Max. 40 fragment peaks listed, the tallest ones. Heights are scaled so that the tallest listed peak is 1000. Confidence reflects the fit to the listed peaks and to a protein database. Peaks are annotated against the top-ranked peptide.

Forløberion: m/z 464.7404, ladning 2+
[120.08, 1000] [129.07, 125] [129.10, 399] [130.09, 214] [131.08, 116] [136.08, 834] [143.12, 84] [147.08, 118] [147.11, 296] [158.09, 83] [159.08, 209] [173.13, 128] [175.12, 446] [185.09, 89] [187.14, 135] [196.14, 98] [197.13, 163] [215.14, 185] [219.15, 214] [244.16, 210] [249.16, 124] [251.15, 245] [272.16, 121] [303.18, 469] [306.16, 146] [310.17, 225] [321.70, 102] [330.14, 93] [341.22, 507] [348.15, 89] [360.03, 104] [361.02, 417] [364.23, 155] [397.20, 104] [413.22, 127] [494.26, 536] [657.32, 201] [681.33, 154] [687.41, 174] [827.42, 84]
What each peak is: 136.08 [Y immonium] | 494.26 [y4] | 129.10 [y1-H2O] | 147.11 [y1] | 310.17 [y2] | 130.09 [y1-NH3] | 244.16 [a3] | 159.08 [b2] | 657.32 [y5] | 272.16 [b3] | 131.08 [a2] | 397.20 [y3] | 330.14 [int YPS-H2O] | 348.15 [int YPS] | 827.42 [y7]
Best match: TGLYPSYK (prob. 99%)
Modifications: none; Chemical formula: C44H65N9O13; Calculated mass: 927.4702 Da; Intensity explained: 40%; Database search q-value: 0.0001; From protein: Alpha-(1,6)-fucosyltransferase (Fut8, Q9WTS2); Location: 550-557; Taxon: Mus musculus; Neutral mass: 927.466 Da; Order not fixed by the main ion series: none

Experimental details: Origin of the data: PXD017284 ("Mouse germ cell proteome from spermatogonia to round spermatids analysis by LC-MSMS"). Source organism: Mus musculus. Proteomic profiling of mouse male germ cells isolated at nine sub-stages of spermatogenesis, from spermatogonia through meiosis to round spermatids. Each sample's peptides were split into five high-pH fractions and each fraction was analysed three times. Proteins were digested with trypsin. Instrument and fragmentation method: Q Exactive HF, HCD.